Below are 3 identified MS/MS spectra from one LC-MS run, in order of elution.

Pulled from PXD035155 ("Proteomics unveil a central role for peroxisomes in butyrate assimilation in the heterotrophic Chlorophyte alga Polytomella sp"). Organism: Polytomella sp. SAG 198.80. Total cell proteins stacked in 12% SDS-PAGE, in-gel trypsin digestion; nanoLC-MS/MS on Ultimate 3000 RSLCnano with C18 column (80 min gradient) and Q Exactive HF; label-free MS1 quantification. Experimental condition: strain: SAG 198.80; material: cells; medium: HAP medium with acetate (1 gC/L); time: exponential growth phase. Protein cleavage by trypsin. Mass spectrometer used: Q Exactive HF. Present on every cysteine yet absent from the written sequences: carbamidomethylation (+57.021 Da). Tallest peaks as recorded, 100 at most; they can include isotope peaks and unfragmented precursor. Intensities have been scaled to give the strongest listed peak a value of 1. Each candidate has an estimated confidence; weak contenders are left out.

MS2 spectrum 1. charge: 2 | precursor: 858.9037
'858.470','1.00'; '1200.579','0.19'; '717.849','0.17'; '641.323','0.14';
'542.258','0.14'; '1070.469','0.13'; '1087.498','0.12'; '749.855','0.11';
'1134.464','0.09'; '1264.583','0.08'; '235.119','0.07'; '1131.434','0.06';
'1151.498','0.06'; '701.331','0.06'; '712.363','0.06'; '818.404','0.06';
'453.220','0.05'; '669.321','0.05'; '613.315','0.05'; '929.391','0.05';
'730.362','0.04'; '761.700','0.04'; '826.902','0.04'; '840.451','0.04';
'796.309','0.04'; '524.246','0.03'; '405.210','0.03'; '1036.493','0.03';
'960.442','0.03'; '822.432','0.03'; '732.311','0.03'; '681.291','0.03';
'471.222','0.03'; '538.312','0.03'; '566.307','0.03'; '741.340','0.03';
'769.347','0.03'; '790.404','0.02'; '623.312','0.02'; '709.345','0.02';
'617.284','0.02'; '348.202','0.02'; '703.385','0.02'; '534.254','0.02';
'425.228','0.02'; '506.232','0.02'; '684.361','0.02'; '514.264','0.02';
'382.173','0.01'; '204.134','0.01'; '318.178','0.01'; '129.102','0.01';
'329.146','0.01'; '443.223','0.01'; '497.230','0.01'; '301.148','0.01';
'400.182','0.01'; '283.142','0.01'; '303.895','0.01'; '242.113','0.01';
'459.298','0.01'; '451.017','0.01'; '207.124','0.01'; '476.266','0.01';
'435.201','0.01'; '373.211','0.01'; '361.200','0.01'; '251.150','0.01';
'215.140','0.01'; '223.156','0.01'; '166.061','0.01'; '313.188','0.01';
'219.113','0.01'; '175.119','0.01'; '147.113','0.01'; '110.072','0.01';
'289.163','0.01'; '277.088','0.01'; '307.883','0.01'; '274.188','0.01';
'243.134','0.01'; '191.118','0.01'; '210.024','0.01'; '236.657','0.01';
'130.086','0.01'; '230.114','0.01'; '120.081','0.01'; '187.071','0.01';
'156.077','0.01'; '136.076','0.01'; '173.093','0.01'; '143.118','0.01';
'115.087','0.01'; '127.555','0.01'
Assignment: FAPHIQQVDM[+15.9949]ESNGK
Reliability: very strong
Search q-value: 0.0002
Precursor neutral mass: 1715.793 Da
Residues whose order the peaks leave open: F1-A2
Labelled peaks: immonium H 110.072; immonium F 120.081; y1-H2O 129.102; y1-NH3 130.086; y1 147.113; a2 191.118; y2 204.134; b2 219.113; y3-NH3 301.148; y3 318.178; int(PHI) 348.202; y4 405.210; a4 425.228; b4 453.220; int(QQVD) 471.222; y5 534.254; a5 538.312; b5 566.307; y6 681.291; y12++ 701.331; int(PHIQQV) 703.385; y13-CH4SO++ 717.849; y7-CH4SO 732.311; y13-NH3++ 741.340; y13++ 749.855; y7 796.309; b7 822.432; p-CH4SO++ 826.902; y10-CH4SO 1087.498; y10-NH3 1134.464; y10 1151.498; y11-CH4SO 1200.579; y11 1264.583

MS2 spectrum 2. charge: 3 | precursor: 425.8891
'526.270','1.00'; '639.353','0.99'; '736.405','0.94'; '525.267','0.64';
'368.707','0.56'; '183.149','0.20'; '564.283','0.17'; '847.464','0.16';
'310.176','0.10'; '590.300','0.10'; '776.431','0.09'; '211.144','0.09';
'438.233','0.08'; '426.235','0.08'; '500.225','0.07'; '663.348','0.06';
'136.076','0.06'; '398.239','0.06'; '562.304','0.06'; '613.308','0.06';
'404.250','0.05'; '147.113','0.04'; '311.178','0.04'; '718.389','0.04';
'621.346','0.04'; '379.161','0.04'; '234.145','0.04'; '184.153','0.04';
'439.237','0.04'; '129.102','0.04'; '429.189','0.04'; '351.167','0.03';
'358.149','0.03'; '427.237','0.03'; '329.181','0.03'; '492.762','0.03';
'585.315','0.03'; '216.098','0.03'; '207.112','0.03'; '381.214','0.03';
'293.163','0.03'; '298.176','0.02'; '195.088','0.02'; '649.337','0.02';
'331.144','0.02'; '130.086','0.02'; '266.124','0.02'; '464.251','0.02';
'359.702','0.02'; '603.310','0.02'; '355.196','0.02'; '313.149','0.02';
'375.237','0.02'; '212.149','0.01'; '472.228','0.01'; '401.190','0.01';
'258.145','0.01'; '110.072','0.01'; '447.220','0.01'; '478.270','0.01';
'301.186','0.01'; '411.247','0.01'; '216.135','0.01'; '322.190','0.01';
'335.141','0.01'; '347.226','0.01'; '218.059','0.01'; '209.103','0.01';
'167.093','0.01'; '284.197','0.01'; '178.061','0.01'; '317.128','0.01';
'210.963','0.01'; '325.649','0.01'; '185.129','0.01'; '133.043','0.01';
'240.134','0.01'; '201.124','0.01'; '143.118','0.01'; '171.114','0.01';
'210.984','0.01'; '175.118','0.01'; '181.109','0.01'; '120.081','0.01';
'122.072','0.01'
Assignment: AYGHALVCGLSK
Reliability: strong
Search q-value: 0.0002
Precursor neutral mass: 1274.645 Da
Residues whose order the peaks leave open: A1-H4
Labelled peaks: immonium H 110.072; y1-H2O 129.102; y1-NH3 130.086; immonium C(cam) 133.043; immonium Y 136.076; y1 147.113; a2 207.112; y2-H2O 216.135; y2 234.145; y3 347.226; a4 401.190; y4 404.250; b4 429.189; a5 472.228; b5 500.225; y5 564.283; a6 585.315; b6 613.308; y6 663.348; y7 776.431; y8 847.464

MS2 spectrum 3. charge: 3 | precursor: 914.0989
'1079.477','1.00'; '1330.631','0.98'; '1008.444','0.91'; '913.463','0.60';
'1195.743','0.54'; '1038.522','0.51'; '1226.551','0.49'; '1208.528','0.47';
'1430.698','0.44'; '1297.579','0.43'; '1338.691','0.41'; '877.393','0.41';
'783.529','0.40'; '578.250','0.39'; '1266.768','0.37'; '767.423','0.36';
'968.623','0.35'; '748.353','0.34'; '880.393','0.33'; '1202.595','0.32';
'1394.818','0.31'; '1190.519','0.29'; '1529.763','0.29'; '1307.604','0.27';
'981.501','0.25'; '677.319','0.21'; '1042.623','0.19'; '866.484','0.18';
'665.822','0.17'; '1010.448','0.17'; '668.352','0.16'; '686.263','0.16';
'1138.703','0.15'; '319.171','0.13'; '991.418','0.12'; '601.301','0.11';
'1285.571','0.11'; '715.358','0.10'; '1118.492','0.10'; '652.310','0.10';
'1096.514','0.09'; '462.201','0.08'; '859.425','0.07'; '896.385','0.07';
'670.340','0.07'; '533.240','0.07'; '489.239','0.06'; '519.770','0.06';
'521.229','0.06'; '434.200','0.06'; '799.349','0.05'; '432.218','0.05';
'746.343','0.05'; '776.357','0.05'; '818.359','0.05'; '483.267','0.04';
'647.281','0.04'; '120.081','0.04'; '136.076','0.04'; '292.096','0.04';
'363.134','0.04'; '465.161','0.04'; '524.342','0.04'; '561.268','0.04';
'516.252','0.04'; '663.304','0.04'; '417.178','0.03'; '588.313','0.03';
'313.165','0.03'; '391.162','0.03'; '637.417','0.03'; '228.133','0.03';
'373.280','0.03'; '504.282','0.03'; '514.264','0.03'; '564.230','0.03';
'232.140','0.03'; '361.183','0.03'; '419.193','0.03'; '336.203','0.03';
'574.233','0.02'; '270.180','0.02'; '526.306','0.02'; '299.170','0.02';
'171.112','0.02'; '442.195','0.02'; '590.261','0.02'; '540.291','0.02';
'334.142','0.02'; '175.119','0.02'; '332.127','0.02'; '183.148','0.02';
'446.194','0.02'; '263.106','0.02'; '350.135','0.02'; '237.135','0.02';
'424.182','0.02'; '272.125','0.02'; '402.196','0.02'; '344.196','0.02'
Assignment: SSFPIPQSEEDLLAFAQNNYGAEGR
Reliability: very strong
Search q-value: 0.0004
Precursor neutral mass: 2739.275 Da
Residues whose order the peaks leave open: S1-P4, I5-L12
Labelled peaks: immonium F 120.081; immonium Y 136.076; y1 175.119; y2 232.140; y3 361.183; b4 419.193; y4 432.218; int(PQSE) 442.195; y5 489.239; b5-H2O 514.264; y6 652.310; int(PQSEED) 686.263; y8 880.393; y9-NH3 991.418; y9 1008.444; y10 1079.477; y20-NH3++ 1096.514; y11-H2O 1208.528; y11 1226.551; y12 1297.579; b12 1330.631